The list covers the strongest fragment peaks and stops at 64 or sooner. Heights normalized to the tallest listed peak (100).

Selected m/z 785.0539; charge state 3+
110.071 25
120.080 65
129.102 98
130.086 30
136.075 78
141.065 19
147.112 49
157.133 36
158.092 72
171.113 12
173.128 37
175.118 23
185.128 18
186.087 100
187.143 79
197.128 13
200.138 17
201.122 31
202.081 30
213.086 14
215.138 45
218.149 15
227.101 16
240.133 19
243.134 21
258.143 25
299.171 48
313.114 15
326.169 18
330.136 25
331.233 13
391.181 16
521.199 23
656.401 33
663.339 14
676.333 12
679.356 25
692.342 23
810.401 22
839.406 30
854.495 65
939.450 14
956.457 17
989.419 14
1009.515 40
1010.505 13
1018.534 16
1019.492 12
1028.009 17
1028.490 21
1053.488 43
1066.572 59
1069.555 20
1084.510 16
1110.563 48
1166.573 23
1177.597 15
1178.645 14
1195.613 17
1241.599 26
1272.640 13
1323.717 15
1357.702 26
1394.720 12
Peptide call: NAIEEAEMAAKEPDPTPLDIAK (90%)
Theoretical neutral mass: 2352.1519 Da; Precursor error: -5.1 ppm; Explained intensity: 38%; Bond coverage: 10 of 21; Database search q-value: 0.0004; Precursor neutral mass: 2352.140 Da; Residues the ladder does not order: N1-A2, E4-A10, P13-D14, P15-T16, P17-D19
Fragment annotation:
* 147.112 = y1
* 218.149 = y2
* 331.233 = y3
* 656.401 = y6
* 854.495 = y8
* 1066.572 = y10
* 1195.613 = y11
* 1323.717 = y12
* 186.087 = b2
* 299.171 = b3
* 129.102 = y1-H2O
* 130.086 = y1-NH3
* 200.138 = y2-H2O
* 201.122 = y2-NH3
* 1177.597 = y11-H2O
* 1019.492 = y19-NH3++
* 158.092 = a2
* 326.169 = internal-PLD

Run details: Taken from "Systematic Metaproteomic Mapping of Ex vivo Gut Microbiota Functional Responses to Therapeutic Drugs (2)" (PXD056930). Conditions of this sample: organism: human gut metagenome; material: feces (ex vivo cultured gut microbiota). The sample was digested using trypsin. Setup: Orbitrap Exploris 480, HCD.